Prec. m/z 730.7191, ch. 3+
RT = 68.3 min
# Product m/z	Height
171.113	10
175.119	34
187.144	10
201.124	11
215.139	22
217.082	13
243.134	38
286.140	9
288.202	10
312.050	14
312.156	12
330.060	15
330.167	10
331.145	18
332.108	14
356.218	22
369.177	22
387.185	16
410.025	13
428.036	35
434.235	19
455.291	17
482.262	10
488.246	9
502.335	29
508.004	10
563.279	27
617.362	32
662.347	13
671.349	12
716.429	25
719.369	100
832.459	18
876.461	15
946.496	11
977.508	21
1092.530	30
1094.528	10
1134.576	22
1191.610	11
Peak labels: 243.134 [b2], 175.119 [y1], 617.362 [y5], 1092.530 [y9], 502.335 [y4], 716.429 [y6], 215.139 [a2], 356.218 [b3], 977.508 [y8], 455.291 [b4], 876.461 [y7], 332.108 [internal TDD], 312.156 [internal DTI-H2O], 1191.610 [y10], 288.202 [y2], 330.167 [internal DTI]
Likeliest peptide: IEIVVTDDIVDTC[Carbamidomethyl]VDTIIR selected as M+1 (confidence 50%); GIDTIILC[Carbamidomethyl]GISTNIGVESTAR (confidence 40%)
Measured neutral mass: 2189.135 Da (M+1 peak)

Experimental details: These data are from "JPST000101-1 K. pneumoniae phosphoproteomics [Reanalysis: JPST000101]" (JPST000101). The sample was taken from Klebsiella pneumoniae. Experimental condition: extract: phosphopeptide enrichment. The proteins had been digested by trypsin. Which instrument? TripleTOF 5600.